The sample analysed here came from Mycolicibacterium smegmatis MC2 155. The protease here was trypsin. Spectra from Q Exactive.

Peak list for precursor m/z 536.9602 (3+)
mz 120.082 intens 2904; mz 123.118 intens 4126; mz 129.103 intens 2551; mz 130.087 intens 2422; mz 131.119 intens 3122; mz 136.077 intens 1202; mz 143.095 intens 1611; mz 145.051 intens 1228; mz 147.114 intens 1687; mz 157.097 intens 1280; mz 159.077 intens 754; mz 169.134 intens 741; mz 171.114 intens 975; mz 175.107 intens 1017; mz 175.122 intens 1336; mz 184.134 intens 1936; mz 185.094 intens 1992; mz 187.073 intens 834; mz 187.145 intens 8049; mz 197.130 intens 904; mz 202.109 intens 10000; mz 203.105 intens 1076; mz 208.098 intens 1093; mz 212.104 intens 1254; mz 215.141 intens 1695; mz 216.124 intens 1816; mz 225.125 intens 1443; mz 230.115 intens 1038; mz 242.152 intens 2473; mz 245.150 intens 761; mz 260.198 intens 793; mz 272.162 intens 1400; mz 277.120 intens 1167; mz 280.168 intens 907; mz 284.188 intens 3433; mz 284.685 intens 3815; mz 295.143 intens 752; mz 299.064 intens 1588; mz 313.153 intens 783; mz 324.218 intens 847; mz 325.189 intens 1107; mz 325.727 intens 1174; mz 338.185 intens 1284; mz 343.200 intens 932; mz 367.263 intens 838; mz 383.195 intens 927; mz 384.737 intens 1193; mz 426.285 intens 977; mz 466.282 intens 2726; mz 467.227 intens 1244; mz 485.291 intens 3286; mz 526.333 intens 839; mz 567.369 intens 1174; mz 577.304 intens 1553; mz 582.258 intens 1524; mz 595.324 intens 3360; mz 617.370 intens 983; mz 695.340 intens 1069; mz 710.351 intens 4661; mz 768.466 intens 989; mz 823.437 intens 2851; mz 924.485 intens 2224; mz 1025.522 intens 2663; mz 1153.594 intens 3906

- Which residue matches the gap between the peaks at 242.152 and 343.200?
  The separation is 101.048, consistent with threonine (T) at residue mass 101.048.

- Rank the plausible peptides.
  * LQTIGATTLDEYRK 99%

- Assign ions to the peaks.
  129.103 = y1-H2O | 130.087 = y1-NH3 | 136.077 = imm. Y | 147.114 = y1 | 212.104 = GAT-H2O internal | 225.125 = b2-NH3 | 230.115 = GAT internal | 242.152 = b2 | 272.162 = TIG internal | 325.189 = b3-H2O | 343.200 = b3 | 466.282 = y3 | 577.304 = y10^2+ | 595.324 = y4 | 710.351 = y5 | 823.437 = y6 | 924.485 = y7 | 1153.594 = y10

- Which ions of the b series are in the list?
  b2 and b3.

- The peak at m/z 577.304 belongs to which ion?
  The peak at m/z 577.304 is the ion y10^2+, which here means the last 10 residues (GATTLDEYRK), charge 2+.

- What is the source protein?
  ATP-dependent Clp protease ATP-binding subunit ClpC1 (clpC1, A0R574), residues 317 to 330.

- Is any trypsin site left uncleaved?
  1, on the C-terminal side of R13.